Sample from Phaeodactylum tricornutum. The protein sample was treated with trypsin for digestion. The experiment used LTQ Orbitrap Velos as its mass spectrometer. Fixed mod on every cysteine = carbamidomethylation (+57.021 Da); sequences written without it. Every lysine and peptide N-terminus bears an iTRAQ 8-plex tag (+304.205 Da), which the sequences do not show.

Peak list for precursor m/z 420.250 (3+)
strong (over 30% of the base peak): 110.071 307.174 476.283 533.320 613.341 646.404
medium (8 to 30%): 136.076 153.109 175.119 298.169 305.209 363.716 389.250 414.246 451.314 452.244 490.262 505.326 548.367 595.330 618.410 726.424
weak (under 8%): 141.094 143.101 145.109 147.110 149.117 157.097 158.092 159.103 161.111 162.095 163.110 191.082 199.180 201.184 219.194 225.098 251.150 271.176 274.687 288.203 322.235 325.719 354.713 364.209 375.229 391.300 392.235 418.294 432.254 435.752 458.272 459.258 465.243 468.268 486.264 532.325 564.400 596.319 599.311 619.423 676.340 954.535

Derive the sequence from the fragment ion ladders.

The precursor's neutral mass is 1257.728 Da, given m/z 420.250 and charge 3+.

y series, read from the C-terminus, beginning at water plus a proton (19.018):
y1 175.119: +156.101 = R
y2 288.203: +113.084 = L/I
y3 389.250: +101.047 = T
y4 476.283: +87.033 = S
y5 613.341: +137.058 = H
y6 726.424: +113.083 = L/I
MH+ exceeds the last y ion by 532.31, corresponding to a gap consistent with D + L/I, or E + V, or M + P, after taking off the terminal +304.21

b series, N-terminal end first, starting from the mass of a proton (1.007):
b2 533.320: +532.313 = a gap consistent with D + L/I, or E + V, or M + P, after taking off the terminal +304.21
b3 646.404: +113.084 = L/I

So far the sequence reads (532.313 Da)LHSTLR, with masses in place of the unread parts. Mass does not tell L from I, so L stands for either.

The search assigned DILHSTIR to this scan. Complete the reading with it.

(+304.21)-DI accounts for the 532.313 gap (calc. 532.316).
Calculated mass 1257.735 Da; observed 1257.728 Da.

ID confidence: 0.99
Annotated peaks: 476.283: y4, 110.071: H immonium, 533.320: b2, 613.341: y5, 307.174: y5^2, 646.404: b3, 175.119: y1, 298.169: y5-H2O^2, 505.326: a2, 389.250: y3, 726.424: y6, 618.410: a3, 414.246: prec-H2O^3, 595.330: y5-H2O, 363.716: y6^2, 392.235: b4^2, 596.319: y5-NH3, 271.176: y2-NH3, 158.092: y1-NH3, 225.098: int(HS), 458.272: y4-H2O, 435.752: b5^2, 288.203: y2, 251.150: int(LH), 459.258: y4-NH3, 354.713: y6-H2O^2